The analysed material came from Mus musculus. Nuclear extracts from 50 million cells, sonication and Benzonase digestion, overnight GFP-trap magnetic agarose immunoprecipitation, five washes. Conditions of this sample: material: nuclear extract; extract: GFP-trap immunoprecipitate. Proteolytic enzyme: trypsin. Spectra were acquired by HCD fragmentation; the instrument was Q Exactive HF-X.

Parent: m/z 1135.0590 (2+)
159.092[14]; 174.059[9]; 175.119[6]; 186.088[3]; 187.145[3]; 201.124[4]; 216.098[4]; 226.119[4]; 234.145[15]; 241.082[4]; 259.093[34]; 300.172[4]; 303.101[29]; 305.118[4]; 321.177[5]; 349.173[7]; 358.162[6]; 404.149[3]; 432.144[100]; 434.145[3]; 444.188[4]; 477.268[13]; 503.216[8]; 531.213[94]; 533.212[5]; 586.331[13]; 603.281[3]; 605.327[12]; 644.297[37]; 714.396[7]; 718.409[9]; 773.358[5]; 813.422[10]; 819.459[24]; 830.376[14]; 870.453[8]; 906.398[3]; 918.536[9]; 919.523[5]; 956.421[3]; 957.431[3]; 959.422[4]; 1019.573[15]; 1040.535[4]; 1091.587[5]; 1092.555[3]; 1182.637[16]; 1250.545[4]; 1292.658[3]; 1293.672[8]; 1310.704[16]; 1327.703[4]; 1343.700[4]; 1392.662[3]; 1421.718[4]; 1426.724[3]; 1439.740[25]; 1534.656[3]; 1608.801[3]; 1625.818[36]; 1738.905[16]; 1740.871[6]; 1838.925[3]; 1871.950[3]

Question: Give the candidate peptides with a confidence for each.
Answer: [Acetyl]-MEEVIWEQYTVTLQKDSK [99%]

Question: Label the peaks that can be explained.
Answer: 234.145 y2 | 349.173 y3 | 477.268 y4 | 605.327 y5 | 718.409 y6 | 819.459 y7 | 918.536 y8 | 1019.573 y9 | 1182.637 y10 | 1310.704 y11 | 1439.740 y12 | 1625.818 y13 | 1738.905 y14 | 174.059 b1 | 303.101 b2 | 432.144 b3 | 531.213 b4 | 644.297 b5 | 830.376 b6 | 959.422 b7 | 1250.545 b9 | 1293.672 y11-NH3 | 1421.718 y12-H2O | 1608.801 y13-NH3 | 404.149 a3 | 503.216 a4 | 201.124 int(TV) | 241.082 int(EE-H2O) | 259.093 int(EE) | 300.172 int(IW) | 358.162 int(EEV) | 444.188 int(WEQ) | 159.092 immonium W